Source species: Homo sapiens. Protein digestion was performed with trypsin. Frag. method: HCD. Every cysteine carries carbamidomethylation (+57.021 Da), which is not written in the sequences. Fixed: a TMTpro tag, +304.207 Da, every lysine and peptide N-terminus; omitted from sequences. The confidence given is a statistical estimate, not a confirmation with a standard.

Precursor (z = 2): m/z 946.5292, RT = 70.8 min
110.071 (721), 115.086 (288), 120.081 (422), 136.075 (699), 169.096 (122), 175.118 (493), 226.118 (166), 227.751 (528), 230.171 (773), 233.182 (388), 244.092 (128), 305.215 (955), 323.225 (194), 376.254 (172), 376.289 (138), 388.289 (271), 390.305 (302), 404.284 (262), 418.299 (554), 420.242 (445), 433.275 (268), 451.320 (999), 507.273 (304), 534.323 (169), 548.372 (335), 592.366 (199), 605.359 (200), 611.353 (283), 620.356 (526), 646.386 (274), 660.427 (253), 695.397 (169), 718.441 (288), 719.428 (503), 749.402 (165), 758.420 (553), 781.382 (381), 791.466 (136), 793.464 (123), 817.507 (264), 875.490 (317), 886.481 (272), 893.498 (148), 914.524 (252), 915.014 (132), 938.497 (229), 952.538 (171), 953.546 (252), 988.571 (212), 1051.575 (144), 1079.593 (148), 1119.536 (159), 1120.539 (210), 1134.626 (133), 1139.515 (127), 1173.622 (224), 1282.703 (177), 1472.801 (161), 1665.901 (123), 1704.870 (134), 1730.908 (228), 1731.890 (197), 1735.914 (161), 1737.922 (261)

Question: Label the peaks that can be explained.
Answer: y1 +K = 451.32, y2 +C = 611.35, y3 +F = 758.42, y4 +Q = 886.48, y7 +SSL = 1173.62, y10 +SLV = 1472.80, b1 +D = 420.24, b2 +S = 507.27, b3 +L = 620.36, b4 +V = 719.43, b6 +SS = 893.50, b8 +LQ = 1134.63, b6-H2O = 875.49, b7-H2O = 988.57, a3 = 592.37, F immonium = 120.08, intact tag = 305.22

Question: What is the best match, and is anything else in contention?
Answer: DSLVSSLQFCK
Reliability: almost certain

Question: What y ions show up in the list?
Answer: y1, y2, y3, y4, y7 and y10.

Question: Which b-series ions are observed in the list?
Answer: b1, b2, b3, b4, b6 and b8.

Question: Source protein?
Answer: Cleavage and polyadenylation specificity factor subunit 2 (CPSF2, Q9P2I0), residues 612 to 622.

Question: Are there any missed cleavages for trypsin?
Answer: None.